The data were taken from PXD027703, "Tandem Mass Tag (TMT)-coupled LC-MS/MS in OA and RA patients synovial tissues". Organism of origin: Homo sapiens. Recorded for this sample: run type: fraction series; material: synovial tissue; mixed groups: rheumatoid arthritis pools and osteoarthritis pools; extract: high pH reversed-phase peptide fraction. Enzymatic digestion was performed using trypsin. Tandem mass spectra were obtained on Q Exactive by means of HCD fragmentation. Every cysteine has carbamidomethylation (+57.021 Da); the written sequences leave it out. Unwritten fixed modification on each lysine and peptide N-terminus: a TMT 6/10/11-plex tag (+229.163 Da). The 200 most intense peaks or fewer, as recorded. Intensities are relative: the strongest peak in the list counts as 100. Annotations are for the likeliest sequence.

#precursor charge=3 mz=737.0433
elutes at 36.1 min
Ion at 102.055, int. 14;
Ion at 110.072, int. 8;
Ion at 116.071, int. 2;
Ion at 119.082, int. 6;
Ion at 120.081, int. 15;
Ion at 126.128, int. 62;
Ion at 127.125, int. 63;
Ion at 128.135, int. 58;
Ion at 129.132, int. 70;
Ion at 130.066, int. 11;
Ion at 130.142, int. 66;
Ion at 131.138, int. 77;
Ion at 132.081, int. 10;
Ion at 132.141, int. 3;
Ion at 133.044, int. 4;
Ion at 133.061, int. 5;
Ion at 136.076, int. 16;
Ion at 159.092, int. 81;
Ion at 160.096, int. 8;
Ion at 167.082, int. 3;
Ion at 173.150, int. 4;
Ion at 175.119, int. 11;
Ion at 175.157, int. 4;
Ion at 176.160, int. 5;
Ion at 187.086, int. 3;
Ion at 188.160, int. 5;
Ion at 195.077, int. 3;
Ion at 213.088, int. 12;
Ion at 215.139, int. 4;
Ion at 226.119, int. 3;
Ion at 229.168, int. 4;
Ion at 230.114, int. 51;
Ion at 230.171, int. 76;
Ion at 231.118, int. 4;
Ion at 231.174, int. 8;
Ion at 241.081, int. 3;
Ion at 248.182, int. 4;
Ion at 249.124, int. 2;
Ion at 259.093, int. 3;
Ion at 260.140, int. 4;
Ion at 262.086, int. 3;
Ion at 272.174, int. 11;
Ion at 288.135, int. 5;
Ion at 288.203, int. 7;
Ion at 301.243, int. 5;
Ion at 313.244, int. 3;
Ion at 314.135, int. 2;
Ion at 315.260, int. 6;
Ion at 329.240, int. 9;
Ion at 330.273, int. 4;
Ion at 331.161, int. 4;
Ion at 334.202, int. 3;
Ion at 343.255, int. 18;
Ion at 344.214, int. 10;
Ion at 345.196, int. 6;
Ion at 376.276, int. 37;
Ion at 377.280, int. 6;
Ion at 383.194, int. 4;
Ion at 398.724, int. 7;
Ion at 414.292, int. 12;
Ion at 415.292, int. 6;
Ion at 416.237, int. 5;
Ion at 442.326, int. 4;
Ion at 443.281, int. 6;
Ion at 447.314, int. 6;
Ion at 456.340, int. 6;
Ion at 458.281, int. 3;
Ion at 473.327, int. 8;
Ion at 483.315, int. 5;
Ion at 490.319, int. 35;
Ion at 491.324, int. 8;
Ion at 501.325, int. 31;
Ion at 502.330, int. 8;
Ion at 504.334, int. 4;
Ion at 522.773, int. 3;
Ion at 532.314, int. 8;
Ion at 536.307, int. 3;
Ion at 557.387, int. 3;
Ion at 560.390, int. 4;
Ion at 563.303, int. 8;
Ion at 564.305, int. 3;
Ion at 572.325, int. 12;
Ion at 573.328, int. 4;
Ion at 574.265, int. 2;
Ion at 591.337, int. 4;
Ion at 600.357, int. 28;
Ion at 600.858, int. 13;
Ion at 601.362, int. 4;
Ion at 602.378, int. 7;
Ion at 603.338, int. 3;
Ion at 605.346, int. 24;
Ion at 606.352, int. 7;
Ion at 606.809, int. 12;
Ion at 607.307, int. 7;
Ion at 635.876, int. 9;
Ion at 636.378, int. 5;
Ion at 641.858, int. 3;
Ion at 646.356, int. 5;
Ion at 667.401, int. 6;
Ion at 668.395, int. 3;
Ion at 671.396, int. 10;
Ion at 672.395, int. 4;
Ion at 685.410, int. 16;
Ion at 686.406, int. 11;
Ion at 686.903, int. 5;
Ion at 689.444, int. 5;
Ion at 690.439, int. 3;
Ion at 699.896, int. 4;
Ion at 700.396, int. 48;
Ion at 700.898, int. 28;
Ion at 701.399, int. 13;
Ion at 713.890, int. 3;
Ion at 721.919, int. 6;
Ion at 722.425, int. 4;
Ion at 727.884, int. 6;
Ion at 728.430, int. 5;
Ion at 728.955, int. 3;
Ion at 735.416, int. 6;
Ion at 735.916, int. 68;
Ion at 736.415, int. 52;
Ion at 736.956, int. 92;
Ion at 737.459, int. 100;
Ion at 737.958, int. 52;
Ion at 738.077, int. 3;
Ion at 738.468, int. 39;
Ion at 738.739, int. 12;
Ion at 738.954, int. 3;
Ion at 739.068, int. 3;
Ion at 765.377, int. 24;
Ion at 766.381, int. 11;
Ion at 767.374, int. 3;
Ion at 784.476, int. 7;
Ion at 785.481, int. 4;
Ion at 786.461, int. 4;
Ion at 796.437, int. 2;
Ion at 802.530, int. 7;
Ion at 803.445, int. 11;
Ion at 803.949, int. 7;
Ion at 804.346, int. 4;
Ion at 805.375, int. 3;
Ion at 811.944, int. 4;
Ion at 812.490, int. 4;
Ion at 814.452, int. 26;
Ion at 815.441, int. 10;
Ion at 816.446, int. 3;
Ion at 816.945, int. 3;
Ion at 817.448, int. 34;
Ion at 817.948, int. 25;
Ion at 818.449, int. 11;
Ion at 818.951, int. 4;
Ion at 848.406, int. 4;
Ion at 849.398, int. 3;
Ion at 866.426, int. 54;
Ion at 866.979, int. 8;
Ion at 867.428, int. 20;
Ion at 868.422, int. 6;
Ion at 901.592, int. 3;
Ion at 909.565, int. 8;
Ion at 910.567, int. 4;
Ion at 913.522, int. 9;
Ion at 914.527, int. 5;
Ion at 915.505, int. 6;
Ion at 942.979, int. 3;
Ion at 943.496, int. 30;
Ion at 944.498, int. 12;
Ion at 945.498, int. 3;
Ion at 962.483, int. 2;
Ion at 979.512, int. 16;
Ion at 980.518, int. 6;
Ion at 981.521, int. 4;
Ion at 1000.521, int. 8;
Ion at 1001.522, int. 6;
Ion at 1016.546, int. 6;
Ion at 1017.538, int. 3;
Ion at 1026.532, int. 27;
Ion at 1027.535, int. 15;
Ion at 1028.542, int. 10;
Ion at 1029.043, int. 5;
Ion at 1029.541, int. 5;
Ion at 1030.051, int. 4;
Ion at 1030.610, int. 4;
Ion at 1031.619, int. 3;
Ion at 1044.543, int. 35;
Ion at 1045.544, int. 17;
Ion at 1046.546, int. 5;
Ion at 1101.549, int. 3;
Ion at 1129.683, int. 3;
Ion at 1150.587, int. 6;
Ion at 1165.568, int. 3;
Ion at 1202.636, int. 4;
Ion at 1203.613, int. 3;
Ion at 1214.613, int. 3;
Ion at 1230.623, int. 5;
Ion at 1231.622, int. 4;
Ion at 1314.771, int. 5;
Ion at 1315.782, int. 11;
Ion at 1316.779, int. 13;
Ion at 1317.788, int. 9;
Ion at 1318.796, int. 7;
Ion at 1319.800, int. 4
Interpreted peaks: 376.276 (y1) | 490.319 (y2) | 605.346 (y3) | 765.377 (y4) | 383.194 (y4++) | 866.426 (y5) | 979.512 (y6) | 343.255 (b1) | 414.292 (b2) | 501.325 (b3) | 685.410 (b5) | 814.452 (b6) | 943.496 (b7) | 1044.543 (b8) | 1230.623 (b9) | 849.398 (y5-NH3) | 962.483 (y6-NH3) | 483.315 (b3-H2O) | 667.401 (b5-H2O) | 796.437 (b6-H2O) | 1026.532 (b8-H2O) | 315.260 (a1) | 473.327 (a3) | 786.461 (a6) | 915.505 (a7) | 1016.546 (a8) | 1202.636 (a9) | 215.139 (IT internal) | 241.081 (EE-H2O internal) | 259.093 (EE internal) | 260.140 (TW-CO internal) | 262.086 (TC internal) | 288.135 (TW internal) | 314.135 (PSE internal) | 102.055 (immonium E) | 133.044 (immonium C(cam)) | 159.092 (immonium W) | 230.171 (tag ion) | 126.128 (tag reporter) | 127.125 (tag reporter) | 128.135 (tag reporter) | 129.132 (tag reporter) | 130.142 (tag reporter) | 131.138 (tag reporter) | 132.141 (tag reporter isotope) | 160.096 (immonium W isotope) | 231.174 (tag ion isotope) | 377.280 (y1 isotope) | 415.292 (b2 isotope) | 491.324 (y2 isotope) | 502.330 (b3 isotope) | 606.352 (y3 isotope) | 766.381 (y4 isotope) | 867.428 (y5 isotope) | 944.498 (b7 isotope) | 945.498 (b7 2nd isotope) | 980.518 (y6 isotope) | 981.521 (y6 2nd isotope) | 1027.535 (b8-H2O isotope) | 1028.542 (b8-H2O 2nd isotope) | 1029.541 (b8-H2O 3rd isotope) | 1045.544 (b8 isotope) | 1046.546 (b8 2nd isotope) | 1231.622 (b9 isotope)
Sequence: LASPSEETWITCDNK
P(correct): 0.90
PTMs: only the fixed ones; Formula: C90[13C]8H155N21[15N]2O32S; Theoretical neutral mass: 2208.1138 Da; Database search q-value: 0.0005; From protein: Scavenger receptor cysteine-rich type 1 protein M130 (CD163, Q86VB7); Order not fixed by the main ion series: P4-S5